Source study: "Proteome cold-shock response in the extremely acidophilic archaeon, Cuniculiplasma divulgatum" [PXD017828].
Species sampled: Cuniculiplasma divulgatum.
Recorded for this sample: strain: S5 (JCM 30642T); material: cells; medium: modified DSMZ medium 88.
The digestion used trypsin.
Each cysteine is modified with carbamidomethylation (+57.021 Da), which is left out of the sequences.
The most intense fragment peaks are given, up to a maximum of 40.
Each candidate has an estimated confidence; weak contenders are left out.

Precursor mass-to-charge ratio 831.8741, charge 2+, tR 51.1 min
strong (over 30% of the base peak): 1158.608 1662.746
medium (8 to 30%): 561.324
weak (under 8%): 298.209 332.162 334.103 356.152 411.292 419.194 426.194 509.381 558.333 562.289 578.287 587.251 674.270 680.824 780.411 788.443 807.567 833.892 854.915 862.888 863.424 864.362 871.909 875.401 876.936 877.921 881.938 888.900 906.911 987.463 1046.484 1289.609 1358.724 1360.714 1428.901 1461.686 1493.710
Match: SGDDSTIISLSCDHR (prob. 0.60); else none of these (prob. 0.40)
Precursor neutral mass: 1661.734 Da
Fragment matches: 674.270 -> y5, 987.463 -> y8, 1662.746 -> precursor